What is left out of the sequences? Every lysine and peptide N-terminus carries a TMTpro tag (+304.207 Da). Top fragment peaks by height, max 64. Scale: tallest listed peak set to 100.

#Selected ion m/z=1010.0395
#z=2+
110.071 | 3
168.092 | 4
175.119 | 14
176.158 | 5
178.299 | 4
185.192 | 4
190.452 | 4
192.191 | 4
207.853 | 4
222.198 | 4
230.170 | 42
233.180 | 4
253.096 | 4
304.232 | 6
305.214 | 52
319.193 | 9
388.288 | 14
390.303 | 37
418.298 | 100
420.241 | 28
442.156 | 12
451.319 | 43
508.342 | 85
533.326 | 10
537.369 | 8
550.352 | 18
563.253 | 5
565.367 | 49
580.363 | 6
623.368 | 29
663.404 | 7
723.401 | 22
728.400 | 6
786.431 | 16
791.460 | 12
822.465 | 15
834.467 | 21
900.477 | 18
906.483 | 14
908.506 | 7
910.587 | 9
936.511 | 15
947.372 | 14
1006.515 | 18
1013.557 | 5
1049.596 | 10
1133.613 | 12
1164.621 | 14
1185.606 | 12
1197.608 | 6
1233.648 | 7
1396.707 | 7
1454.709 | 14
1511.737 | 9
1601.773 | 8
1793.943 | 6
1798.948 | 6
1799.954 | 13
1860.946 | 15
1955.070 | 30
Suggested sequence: DLW[Trp->Kynurenin]VNIDQM[Oxidation]EK
Probability: 90%
Also possible: -
Mods: oxidation to kynurenine on W3 and oxidation on M9; Calculated mass: 2018.0640 Da; Error: +0.2 ppm; Matched intensity: 27%; Bonds covered: 9 of 10; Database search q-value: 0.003; Order taken from the database: Q8-M9
Fragment ions: {"305.21": "whole tag", "451.32": "y1", "420.24": "b1", "723.40": "b3", "822.47": "b4", "936.51": "b5", "906.48": "y5-CH4SO", "1164.62": "b7", "791.46": "y4-CH4SO", "1133.61": "y7-CH4SO", "1049.60": "b6", "533.33": "b2", "663.40": "y3-CH4SO", "580.36": "y2", "1197.61": "y7"}

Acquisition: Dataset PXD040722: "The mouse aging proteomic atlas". In terms of species, the sample is from Mus musculus. Conditions of this sample: strain: C57BL/6J; genotype: wild type; mixed in run: ages 6, 15, 24 and 30 months. The protein sample was treated with trypsin for digestion. MS/MS acquired on Orbitrap Fusion Lumos.